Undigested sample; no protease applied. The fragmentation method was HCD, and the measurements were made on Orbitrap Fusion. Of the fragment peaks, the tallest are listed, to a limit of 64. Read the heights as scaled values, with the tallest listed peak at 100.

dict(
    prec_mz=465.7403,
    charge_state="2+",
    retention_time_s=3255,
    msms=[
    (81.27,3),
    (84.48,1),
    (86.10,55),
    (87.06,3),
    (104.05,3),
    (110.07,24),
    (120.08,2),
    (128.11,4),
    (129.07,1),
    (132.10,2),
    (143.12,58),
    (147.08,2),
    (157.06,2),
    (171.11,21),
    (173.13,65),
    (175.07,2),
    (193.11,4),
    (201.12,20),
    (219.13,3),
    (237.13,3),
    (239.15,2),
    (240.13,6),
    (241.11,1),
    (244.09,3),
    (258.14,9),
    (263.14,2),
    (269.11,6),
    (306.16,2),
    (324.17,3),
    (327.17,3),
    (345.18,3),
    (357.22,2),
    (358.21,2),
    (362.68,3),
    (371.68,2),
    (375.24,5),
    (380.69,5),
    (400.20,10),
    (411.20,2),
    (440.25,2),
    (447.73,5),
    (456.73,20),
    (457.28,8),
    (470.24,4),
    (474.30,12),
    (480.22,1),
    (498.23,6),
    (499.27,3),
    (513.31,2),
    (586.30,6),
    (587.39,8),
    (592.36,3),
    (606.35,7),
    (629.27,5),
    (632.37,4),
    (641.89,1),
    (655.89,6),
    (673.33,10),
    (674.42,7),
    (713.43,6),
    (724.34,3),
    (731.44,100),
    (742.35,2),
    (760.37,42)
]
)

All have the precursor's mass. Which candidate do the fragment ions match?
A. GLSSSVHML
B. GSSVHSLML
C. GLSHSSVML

GLSSSVHML, labeled A. b and y ions with a match: 11 for A, 2 for B and 7 for C.

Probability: 0.99
Peaks accounted for:
* 86.10 = imm. L/I
* 104.05 = imm. M
* 110.07 = imm. H
* 132.10 = y1
* 143.12 = a2
* 147.08 = internal-SS-CO
* 157.06 = internal-SS-H2O
* 171.11 = b2
* 173.13 = internal-LS-CO
* 175.07 = internal-SS
* 201.12 = internal-LS
* 237.13 = internal-VH
* 240.13 = b3-H2O
* 241.11 = internal-HM-CO
* 258.14 = b3
* 263.14 = y2
* 269.11 = internal-HM
* 306.16 = internal-SVH-H2O
* 324.17 = internal-SVH
* 327.17 = b4-H2O
* 345.18 = b4
* 371.68 = y7-H2O 2+
* 380.69 = y7 2+
* 400.20 = y3
* 411.20 = internal-SSVH
* 456.73 = p-H2O 2+
* 499.27 = y4
* 586.30 = y5
* 673.33 = y6
* 742.35 = y7-H2O
* 760.37 = y7